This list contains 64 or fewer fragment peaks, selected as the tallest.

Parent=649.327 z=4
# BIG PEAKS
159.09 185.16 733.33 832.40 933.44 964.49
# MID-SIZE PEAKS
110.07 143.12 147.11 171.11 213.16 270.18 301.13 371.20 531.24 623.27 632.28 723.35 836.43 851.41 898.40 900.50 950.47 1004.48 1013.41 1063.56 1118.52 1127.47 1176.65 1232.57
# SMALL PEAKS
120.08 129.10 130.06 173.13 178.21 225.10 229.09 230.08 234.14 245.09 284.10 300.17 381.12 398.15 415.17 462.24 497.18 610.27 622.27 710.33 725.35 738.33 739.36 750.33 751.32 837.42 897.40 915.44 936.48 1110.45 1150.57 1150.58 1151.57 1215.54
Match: IVGAPM[+15.9949]HDLLLWNNATVTTC[+57.0215]HSK (99%)
PTMs: oxidation on M6 and carbamidomethylation on C20
Elemental formula: C113H180N32O34S2
Share of listed intensity explained: 66%
Backbone bonds with an ion: 16 of 22
Precursor neutral mass: 2593.279 Da
Order taken from the database: I1-V2, A4-L9
Peak labels:
933.44,y8
185.16,a2
733.33,y6
832.40,y7
159.09,imm(W)
1232.57,y11
213.16,b2
1118.52,y10
1004.48,y9
1063.56,b10
632.28,y5
950.47,b9
723.35,int PM[+15.9949]HDLL
371.20,y3
301.13,int WN
147.11,y1
270.18,b3
531.24,y4
1176.65,b11
110.07,imm(H)
1215.54,y11-NH3
610.27,int PM[+15.9949]HDL
229.09,int NN
415.17,int WNN
245.09,int PM[+15.9949]
234.14,y2
300.17,int LW
225.10,int HS
497.18,int PM[+15.9949]HD
129.10,y1-H2O
915.44,y8-H2O

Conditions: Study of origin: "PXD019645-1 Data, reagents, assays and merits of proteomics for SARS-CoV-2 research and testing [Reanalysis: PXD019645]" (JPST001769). Enzyme: trypsin. The data come from Orbitrap Fusion Lumos.